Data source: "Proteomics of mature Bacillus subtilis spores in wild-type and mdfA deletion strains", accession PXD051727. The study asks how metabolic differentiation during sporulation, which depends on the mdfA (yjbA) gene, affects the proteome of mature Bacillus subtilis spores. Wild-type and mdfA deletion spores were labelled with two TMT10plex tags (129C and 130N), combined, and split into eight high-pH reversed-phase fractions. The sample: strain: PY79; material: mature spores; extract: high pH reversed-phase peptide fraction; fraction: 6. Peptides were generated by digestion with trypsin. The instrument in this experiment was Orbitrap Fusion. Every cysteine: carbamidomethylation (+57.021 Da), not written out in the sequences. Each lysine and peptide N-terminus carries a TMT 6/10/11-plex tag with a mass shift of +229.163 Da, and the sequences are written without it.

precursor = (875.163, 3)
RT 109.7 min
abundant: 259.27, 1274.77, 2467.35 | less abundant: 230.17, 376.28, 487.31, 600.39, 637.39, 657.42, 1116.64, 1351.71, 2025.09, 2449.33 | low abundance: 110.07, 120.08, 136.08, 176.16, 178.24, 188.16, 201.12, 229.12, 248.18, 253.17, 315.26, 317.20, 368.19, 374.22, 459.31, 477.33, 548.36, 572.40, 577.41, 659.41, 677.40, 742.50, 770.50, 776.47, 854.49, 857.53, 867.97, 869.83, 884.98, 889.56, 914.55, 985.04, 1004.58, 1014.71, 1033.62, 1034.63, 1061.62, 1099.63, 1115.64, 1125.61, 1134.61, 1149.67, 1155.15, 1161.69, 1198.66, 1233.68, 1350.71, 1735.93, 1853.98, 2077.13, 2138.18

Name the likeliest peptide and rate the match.
SGLLGISGFSSDLRDIVEATK
ID confidence: almost certain, 99%

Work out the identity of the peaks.
imm(F): 120.08
cleaved tag: 230.17
b1: 317.20
b2: 374.22
y1: 376.28
a3: 459.31
y2: 477.33
b3: 487.31
y3: 548.36
a4: 572.40
b4: 600.39
y9^2: 637.39
b5: 657.42
y4: 677.40
a6: 742.50
b6: 770.50
y5: 776.47
b7: 857.53
b15^2: 867.97
y6: 889.56
b8: 914.55
y7: 1004.58
a9: 1033.62
b9: 1061.62
b12: 1350.71
y15: 1853.98

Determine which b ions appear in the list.
b1, b2, b3, b4, b5, b6, b7, b8, b9, b12 and b15.

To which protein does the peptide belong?
Acetate kinase (ackA, P37877), residues 270 to 290.

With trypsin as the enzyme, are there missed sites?
The missed-cleavage count is 1, with no cut after R14.

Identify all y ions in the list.
y1, y2, y3, y4, y5, y6, y7, y9 and y15.